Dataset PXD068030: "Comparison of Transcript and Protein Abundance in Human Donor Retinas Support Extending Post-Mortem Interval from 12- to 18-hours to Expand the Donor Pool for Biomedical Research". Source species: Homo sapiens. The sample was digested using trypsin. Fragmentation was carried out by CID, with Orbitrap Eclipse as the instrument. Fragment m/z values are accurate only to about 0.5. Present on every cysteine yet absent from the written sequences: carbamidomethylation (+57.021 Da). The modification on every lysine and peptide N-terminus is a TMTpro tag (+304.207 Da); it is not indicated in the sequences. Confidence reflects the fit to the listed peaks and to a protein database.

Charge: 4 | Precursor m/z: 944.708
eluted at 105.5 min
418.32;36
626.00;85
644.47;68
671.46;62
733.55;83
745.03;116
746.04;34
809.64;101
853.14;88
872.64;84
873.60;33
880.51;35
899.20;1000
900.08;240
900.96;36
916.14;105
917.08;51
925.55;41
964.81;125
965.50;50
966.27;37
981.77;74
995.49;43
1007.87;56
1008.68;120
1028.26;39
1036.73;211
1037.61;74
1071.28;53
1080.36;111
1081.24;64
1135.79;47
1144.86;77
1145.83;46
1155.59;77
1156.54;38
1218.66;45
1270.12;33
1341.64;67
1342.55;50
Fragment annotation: y12²⁺ = 899.20, y13²⁺ = 964.81, y15²⁺ = 1036.73, y16²⁺ = 1080.36, y17²⁺ = 1144.86, b1 = 418.32, b4 = 733.55, b5 = 880.51, b6 = 995.49, b7 = 1155.59, b8 = 1341.64, b9²⁺ = 745.03, b10²⁺ = 809.64, b11²⁺ = 853.14, b13-H2O²⁺ = 916.14, b7 M+1 = 1156.54, b8 M+1 = 1342.55
Peptide: ISEVFDCWFESGSMPYAQVHYPFENK 90%
PTMs: only the fixed ones
Chemical formula: C162[13C]14H249N35[15N]4O49S2
Matched intensity: 62%
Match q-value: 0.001
Protein match: Isoleucine--tRNA ligase, cytoplasmic (IARS1, P41252)
Location: 520-545
Observed mass: 3774.803 Da